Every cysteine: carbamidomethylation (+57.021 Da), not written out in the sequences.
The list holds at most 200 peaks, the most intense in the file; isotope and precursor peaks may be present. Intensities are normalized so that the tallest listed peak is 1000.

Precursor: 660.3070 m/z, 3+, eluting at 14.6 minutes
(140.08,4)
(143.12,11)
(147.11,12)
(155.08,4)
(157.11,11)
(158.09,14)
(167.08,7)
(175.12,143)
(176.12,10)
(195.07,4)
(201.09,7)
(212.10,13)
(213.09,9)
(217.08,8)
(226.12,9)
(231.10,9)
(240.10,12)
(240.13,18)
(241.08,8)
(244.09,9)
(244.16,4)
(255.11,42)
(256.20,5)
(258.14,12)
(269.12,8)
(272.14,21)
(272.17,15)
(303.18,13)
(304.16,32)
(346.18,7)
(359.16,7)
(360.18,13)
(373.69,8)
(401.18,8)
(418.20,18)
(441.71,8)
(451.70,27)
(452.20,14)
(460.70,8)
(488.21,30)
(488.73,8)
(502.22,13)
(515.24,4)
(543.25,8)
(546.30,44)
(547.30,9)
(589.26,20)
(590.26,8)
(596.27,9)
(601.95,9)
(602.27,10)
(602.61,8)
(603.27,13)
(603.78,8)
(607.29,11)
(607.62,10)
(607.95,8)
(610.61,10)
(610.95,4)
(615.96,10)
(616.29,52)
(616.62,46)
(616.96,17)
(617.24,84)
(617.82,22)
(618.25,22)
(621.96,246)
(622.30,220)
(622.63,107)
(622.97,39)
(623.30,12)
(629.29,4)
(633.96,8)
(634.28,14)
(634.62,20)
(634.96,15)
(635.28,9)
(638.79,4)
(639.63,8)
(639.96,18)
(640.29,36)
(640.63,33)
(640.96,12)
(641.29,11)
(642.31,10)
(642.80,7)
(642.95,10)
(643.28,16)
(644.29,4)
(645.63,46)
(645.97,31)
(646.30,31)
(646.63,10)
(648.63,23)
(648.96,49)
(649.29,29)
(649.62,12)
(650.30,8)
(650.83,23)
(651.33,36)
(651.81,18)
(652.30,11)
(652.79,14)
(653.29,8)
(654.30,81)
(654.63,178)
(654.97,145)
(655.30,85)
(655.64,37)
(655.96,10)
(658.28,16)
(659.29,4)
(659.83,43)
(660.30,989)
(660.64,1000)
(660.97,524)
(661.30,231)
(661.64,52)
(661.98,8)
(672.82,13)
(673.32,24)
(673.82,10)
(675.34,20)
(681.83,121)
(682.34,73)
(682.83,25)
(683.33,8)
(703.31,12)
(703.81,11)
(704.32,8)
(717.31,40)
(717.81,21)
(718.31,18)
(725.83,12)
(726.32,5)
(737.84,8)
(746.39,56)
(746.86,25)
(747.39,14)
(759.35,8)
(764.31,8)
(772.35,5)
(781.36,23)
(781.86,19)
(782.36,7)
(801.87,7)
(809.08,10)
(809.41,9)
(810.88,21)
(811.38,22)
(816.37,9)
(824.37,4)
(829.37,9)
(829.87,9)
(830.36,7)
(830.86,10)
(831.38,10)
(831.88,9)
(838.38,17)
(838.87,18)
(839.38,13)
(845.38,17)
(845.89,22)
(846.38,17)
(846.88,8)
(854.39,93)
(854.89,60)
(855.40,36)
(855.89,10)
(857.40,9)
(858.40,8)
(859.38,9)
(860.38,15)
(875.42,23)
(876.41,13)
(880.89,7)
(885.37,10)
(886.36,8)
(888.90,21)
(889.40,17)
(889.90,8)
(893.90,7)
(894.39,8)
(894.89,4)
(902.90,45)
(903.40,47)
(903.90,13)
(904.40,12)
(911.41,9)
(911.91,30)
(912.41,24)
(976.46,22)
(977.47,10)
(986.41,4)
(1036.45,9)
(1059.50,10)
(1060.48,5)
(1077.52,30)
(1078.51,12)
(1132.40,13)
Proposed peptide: DRSEEERTTEAEKNER (prob. 99%)
Formula: C76H127N27O35; Error: +0.2 ppm; Bond coverage: 14 of 15; Neutral mass: 1977.899 Da; Stretches of unproven order: E6-R7
Identified fragments: 157.11 -> y1-H2O, 158.09 -> y1-NH3, 175.12 -> y1, 176.12 -> y1 13C, 201.09 -> EA internal, 213.09 -> TE-H2O internal, 217.08 -> SE internal, 231.10 -> TE internal, 240.13 -> EK-H2O internal, 244.09 -> NE internal, 255.11 -> b2-NH3, 258.14 -> EK internal, 272.14 -> b2, 304.16 -> y2, 359.16 -> b3, 373.69 -> y6 2+, 401.18 -> y3-NH3, 418.20 -> y3, 451.70 -> b7 2+, 452.20 -> b7 2+ 13C, 488.21 -> b4, 488.73 -> y8 2+, 502.22 -> b8 2+, 546.30 -> y4, 547.30 -> y4 13C, 589.26 -> a5, 590.26 -> a5 13C, 617.24 -> b5, 618.25 -> b5 13C, 621.96 -> y15 3+, 622.30 -> y15 3+ 13C, 622.63 -> y15 3+ 13C2, 622.97 -> y15 3+ 13C3, 652.79 -> b11 2+, 653.29 -> b11 2+ 13C, 654.30 -> precursor-H2O 3+, 654.63 -> precursor-NH3 3+, 654.97 -> precursor-NH3 3+ 13C, 655.30 -> precursor-NH3 3+ 13C2, 655.64 -> precursor-NH3 3+ 13C3, 660.30 -> precursor 3+, 660.64 -> precursor 3+ 13C, 660.97 -> precursor 3+ 13C2, 661.30 -> precursor 3+ 13C3, 672.82 -> y11-H2O 2+, 673.32 -> y11-NH3 2+, 673.82 -> y11-NH3 2+ 13C, 675.34 -> y5, 681.83 -> y11 2+, 682.34 -> y11 2+ 13C, 682.83 -> y11 2+ 13C2, 683.33 -> y11 2+ 13C3, 717.31 -> b12 2+, 717.81 -> b12 2+ 13C, 718.31 -> b12 2+ 13C2, 737.84 -> y12-NH3 2+, 746.39 -> y6, 747.39 -> y6 13C, 772.35 -> b13-H2O 2+, 781.36 -> b13 2+, 781.86 -> b13 2+ 13C, 782.36 -> b13 2+ 13C2, 801.87 -> y13-H2O 2+, 810.88 -> y13 2+, 811.38 -> y13 2+ 13C, 829.37 -> b14-H2O 2+, 829.87 -> b14-H2O 2+ 13C, 838.38 -> b14 2+, 845.38 -> y14-H2O 2+, 845.89 -> y14-NH3 2+, 854.39 -> y14 2+, 854.89 -> y14 2+ 13C, 855.40 -> y14 2+ 13C2, 855.89 -> y14 2+ 13C3, 857.40 -> y7-H2O, 858.40 -> y7-H2O 13C, 875.42 -> y7, 885.37 -> b7-NH3, 893.90 -> b15-H2O 2+, 894.39 -> b15-NH3 2+, 894.89 -> b15-NH3 2+ 13C, 902.90 -> b15 2+, 903.40 -> b15 2+ 13C, 903.90 -> b15 2+ 13C2, 904.40 -> b15 2+ 13C3, 976.46 -> y8, 977.47 -> y8 13C, 986.41 -> b8-NH3, 1059.50 -> y9-H2O, 1060.48 -> y9-NH3, 1077.52 -> y9, 1078.51 -> y9 13C

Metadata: The material is from Homo sapiens. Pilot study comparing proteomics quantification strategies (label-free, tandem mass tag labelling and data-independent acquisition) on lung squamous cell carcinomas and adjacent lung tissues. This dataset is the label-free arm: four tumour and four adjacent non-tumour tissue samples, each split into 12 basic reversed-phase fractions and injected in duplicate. Protein cleavage by trypsin. Precursor fragmentation: HCD.